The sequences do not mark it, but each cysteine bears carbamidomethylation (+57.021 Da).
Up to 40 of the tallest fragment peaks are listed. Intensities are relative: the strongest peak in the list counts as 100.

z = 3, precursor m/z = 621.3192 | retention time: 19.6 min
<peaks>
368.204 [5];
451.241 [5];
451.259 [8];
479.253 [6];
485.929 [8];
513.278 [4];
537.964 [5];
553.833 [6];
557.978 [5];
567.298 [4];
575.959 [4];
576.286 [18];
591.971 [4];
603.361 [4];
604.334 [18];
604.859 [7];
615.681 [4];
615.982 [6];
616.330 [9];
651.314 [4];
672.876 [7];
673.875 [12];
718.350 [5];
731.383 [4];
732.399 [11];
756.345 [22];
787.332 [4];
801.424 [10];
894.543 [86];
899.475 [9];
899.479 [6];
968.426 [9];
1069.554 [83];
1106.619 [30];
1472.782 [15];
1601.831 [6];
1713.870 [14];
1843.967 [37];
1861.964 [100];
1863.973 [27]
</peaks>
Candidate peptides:
  FNQQHTPDHRLELAR, probability 0.90
Elemental formula: C80H124N28O24
Calculated monoisotopic mass: 1860.9343 Da
Precursor neutral mass: 1860.936 Da
Order not fixed by the main ion series: F1-Q3, P7-D8, H9-R15
Assignments:
1861.964 precursor
894.543 y7
1106.619 y9
756.345 b6
604.334 y10 2+
1472.782 y12
968.426 b8
672.876 y11 2+

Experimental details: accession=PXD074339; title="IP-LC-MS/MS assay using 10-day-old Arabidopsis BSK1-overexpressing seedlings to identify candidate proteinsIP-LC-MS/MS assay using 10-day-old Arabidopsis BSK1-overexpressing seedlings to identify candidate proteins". Sample source (organism): Arabidopsis thaliana. The study seeks proteins that interact with the kinase BSK1 in Arabidopsis. The sample: material: seedlings; time: 10 days; extract: anti-GFP immunoprecipitation. The proteins underwent trypsin digestion. The spectra come from timsTOF Pro, and fragmentation was by CID.